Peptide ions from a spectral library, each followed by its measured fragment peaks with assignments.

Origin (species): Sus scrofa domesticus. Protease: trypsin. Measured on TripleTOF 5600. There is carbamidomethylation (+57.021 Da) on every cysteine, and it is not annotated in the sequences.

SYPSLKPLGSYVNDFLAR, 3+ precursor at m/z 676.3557
129.102	178	?
136.073	264	imm Y
185.165	132	?
223.109	999	a(2)
316.122	132	?
433.229	132	?
458.264	132	?
463.246	132	?
464.215	132	internal-SYVN
470.227	132	?
472.267	132	b(9)^2+
492.239	220	?
506.313	220	y(4)
562.276	161	y(10)-H2O^2+
590.301	176	?
619.296	351	?
621.334	301	y(5)
735.376	587	y(6)
736.397	220	?
755.357	176	?
778.411	148	?
780.459	132	?
834.448	266	y(7)
845.427	220	?
853.369	132	?
888.983	398	y(16)^2+
889.497	395	?
925.508	132	b(9)-H2O
943.525	176	b(9)
997.513	176	y(8)
1028.578	132	?
1029.549	132	?
1056.537	134	?
1141.559	220	y(10)
1225.546	132	?
1255.622	132	?
1351.695	649	y(12)
1352.719	181	?
1526.703	319	?
1776.972	176	y(16)
Confidence: secure, 99%

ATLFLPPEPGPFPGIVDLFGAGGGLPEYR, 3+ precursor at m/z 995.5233
227.103	112	internal-PE
261.159	118	internal-LF
268.165	346	b(3)-H2O
286.176	259	b(3)
324.156	275	internal-PPE
338.182	299	y(2)
371.217	158	?
405.249	127	a(4)
415.237	149	b(4)-H2O
433.246	286	b(4)
437.229	135	?
482.261	231	internal-PGIVD
518.330	157	a(5)
528.317	126	b(5)-H2O
546.326	181	b(5)
547.260	218	y(4)-NH3
564.277	763	y(4)
628.341	267	?
677.357	116	y(5)
694.353	196	?
722.363	259	?
734.391	156	y(6)
791.416	379	y(7)
848.433	839	y(8)
869.469	112	b(8)
876.433	165	?
880.460	244	?
919.461	252	y(9)
976.489	999	y(10)
989.506	282	precursor-H2O^3+
1088.592	121	?
1123.563	470	y(11)
1203.612	658	?
1236.636	239	y(12)
1289.674	204	?
1316.683	134	?
1351.659	173	y(13)
1436.719	380	?
1450.703	112	?
2439.250	417	y(24)
Confidence: secure, 99%

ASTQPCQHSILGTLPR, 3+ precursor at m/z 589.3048
212.100	65	?
224.109	42	?
230.111	64	?
242.111	56	b(3)-H2O
258.090	71	internal-PC
259.136	41	?
270.181	65	?
272.169	57	y(2)
277.151	41	?
352.163	42	?
370.174	66	b(4)-H2O
386.150	60	internal-QPC
388.185	65	b(4)
543.331	235	y(5)
556.312	153	?
577.306	42	?
580.283	98	?
613.330	133	?
637.308	195	?
656.412	246	y(6)
689.871	999	y(12)^2+
708.339	47	?
723.320	58	?
744.882	57	y(13)-H2O^2+
745.388	129	y(13)-NH3^2+
765.370	132	?
769.491	61	y(7)
776.389	232	?
777.403	72	?
804.416	106	y(14)^2+
836.298	90	?
836.405	42	?
854.309	72	?
856.526	190	y(8)
908.434	74	?
993.583	160	y(9)
1021.506	42	?
1281.685	53	y(11)
1378.746	60	y(12)
1506.793	43	y(13)
Confidence: secure, 99%